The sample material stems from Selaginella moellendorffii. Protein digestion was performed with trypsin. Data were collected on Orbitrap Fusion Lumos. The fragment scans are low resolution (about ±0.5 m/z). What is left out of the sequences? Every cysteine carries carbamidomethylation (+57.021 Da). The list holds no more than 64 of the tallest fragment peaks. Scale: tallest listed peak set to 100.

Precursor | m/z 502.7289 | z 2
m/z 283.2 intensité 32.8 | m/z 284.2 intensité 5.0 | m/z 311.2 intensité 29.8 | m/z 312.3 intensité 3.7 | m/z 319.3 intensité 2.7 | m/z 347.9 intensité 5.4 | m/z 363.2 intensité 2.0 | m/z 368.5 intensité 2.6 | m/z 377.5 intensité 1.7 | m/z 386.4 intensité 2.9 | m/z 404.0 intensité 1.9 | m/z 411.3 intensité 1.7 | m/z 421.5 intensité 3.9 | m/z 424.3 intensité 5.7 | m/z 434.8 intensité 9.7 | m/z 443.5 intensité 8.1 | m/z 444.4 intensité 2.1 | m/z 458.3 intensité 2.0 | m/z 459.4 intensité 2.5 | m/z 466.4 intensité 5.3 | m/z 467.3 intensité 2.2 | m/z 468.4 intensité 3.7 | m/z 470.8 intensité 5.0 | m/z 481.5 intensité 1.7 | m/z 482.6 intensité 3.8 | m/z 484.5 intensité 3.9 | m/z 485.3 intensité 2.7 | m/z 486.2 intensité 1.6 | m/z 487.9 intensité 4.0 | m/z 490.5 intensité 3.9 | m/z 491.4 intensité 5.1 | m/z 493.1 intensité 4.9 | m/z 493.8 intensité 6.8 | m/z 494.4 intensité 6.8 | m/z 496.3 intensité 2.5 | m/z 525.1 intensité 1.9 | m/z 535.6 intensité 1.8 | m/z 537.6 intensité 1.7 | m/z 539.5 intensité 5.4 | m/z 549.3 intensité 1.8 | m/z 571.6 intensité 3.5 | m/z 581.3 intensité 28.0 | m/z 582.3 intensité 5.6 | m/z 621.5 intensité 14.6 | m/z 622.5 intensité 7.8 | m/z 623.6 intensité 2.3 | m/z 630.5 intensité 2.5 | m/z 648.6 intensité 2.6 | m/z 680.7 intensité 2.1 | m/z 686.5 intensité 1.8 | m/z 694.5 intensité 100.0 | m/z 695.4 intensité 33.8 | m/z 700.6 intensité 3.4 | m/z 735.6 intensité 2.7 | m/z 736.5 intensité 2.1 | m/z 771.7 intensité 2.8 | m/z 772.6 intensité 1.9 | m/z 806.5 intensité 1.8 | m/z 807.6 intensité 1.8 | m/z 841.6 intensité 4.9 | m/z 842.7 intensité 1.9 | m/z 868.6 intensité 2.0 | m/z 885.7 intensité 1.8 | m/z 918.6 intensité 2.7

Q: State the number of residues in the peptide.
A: It has 8 residues.

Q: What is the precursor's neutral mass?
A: 1003.443 Da, where the mass equals 2 times (m/z − 1.00728).

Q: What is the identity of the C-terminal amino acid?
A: R, that is, arginine.

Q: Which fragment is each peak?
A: 319.3 [y3 +SGR] | 466.4 [y4 +M(ox)] | 581.3 [y5 +D] | 694.5 [y6 +L] | 841.6 [y7 +F] | 311.2 [b2 +YF] | 424.3 [b3 +L] | 539.5 [b4 +D] | 283.2 [a2] | 467.3 [y4 isotope] | 582.3 [y5 isotope] | 695.4 [y6 isotope] | 842.7 [y7 isotope]

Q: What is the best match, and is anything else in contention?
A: YFLDM(ox)SGR (confident)

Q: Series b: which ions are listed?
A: b2, b3 and b4.

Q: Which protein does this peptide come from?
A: X8 domain-containing protein (SELMODRAFT_121927, D8SPN3), residues 354 to 361; number of other genes with the same peptide: 1.

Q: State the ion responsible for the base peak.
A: Peak at m/z 694.5, assigned y6: the last 6 residues (LDMSGR), charge 1+.

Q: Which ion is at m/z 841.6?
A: m/z 841.6 is due to y7, that is, the last 7 residues (FLDMSGR), charge 1+.